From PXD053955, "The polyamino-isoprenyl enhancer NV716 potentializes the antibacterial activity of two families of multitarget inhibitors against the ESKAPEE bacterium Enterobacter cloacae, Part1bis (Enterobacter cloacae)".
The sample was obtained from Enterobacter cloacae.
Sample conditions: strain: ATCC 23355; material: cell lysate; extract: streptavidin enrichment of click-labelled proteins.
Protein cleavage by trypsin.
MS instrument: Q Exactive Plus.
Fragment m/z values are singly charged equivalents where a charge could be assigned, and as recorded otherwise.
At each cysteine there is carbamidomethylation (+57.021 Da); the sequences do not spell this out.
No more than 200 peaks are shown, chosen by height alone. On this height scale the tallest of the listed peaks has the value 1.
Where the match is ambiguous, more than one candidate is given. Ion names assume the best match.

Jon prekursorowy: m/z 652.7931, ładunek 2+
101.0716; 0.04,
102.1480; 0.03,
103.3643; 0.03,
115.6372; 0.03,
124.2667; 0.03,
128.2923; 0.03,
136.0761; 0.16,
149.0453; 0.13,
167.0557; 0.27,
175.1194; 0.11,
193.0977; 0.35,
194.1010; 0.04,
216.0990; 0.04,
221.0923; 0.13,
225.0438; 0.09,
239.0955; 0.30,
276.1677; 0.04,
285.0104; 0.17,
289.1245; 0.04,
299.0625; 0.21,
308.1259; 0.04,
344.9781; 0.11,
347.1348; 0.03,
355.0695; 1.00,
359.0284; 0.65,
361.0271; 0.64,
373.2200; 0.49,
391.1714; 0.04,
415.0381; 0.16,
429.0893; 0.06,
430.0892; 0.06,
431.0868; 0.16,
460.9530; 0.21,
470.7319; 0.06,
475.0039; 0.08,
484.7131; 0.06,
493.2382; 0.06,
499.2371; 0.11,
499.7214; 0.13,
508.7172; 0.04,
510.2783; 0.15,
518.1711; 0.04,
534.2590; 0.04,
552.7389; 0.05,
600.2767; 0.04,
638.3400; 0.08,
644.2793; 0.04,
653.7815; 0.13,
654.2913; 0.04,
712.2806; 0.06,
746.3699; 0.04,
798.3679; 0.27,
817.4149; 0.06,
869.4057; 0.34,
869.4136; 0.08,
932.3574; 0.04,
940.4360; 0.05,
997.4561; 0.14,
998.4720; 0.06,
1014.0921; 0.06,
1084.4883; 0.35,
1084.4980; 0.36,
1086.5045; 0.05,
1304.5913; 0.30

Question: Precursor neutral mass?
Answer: Neutral mass: 1303.572 Da; formula: (m/z − 1.00728) × 2.

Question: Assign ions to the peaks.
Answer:
  101.07 immonium Q
  136.08 immonium Y
  175.12 y1+
  193.10 a2+
  194.10 a2+ isotope
  216.10 internal-SGA
  221.09 b2+
  276.17 y2+
  308.13 b3+
  347.13 b4-H2O+
  373.22 y3+
  391.17 y6-NH3++
  470.73 y8++
  499.24 y9++
  510.28 y4+
  638.34 y5+
  644.28 p-NH3++
  798.37 y6+
  869.41 y7+
  932.36 b9+
  940.44 y8+
  997.46 y9+
  1084.50 y10+

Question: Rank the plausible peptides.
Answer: GYSGAACQHPTR
Match probability: 99%
Alternatives: -